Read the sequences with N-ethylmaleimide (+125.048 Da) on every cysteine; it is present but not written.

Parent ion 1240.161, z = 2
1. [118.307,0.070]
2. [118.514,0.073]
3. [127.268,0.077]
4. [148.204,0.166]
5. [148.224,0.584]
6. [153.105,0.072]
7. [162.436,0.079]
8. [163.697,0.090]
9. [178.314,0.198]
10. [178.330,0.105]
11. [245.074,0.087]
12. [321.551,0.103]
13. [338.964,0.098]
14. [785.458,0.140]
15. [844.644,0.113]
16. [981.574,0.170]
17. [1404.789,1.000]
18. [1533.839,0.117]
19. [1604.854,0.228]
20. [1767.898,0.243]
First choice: VQNASLVYAEPPTGAPVPGETLIR, 90%
Modified residues: none; Molecular formula: C111H179N29O35; Calculated mass: 2478.3118 Da; Cleavages seen: 6 of 23; Protein's organism: Rhodotorula toruloides; Order taken from the database: V1-V7, P11-A15, P16-V17, P18-R24
Peak identities: y7 785.458, y9 981.574, y14 1404.789, y15 1533.839, y16 1604.854, y17 1767.898

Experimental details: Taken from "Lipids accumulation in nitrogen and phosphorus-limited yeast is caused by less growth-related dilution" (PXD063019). Organisms in this study: Yarrowia lipolytica and Rhodotorula toruloides. Experimental condition: strain: IFO0880; material: cells; method: label-free data-dependent acquisition, Orbitrap Fusion Lumos. The sample was digested using trypsin. Ion dissociation was performed by HCD.